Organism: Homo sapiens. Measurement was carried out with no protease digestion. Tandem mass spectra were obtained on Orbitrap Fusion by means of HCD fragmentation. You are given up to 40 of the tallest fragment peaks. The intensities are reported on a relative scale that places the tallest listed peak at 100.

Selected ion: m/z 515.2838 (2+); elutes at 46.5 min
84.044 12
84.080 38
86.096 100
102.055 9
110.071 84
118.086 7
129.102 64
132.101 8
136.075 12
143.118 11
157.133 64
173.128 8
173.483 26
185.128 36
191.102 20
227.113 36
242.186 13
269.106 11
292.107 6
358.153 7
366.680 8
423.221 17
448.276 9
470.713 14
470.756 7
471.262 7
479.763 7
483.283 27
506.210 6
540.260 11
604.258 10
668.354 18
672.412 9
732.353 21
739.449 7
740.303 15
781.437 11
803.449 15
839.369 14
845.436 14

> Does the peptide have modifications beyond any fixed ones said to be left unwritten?
Yes, list oxidation on M5.

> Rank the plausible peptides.
1. ALLKM(ox)VMHA, almost certain, 99%

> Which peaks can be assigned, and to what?
84.08 (imm K-NH3), 86.10 (imm L/I), 110.07 (imm H), 157.13 (a2), 185.13 (b2), 227.11 (y2), 242.19 (internal LK), 269.11 (internal MH), 358.15 (y3), 366.68 (y6++), 423.22 (y7++), 470.76 (b8++), 471.26 (b8++ isotope), 479.76 (y8++), 483.28 (p-CH4SO++), 540.26 (y5-CH4SO), 604.26 (y5), 668.35 (y6-CH4SO), 672.41 (b6), 732.35 (y6), 739.45 (b7-CH4SO), 781.44 (y7-CH4SO), 803.45 (b7), 845.44 (y7)

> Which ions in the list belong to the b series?
b2, b6, b7 and b8.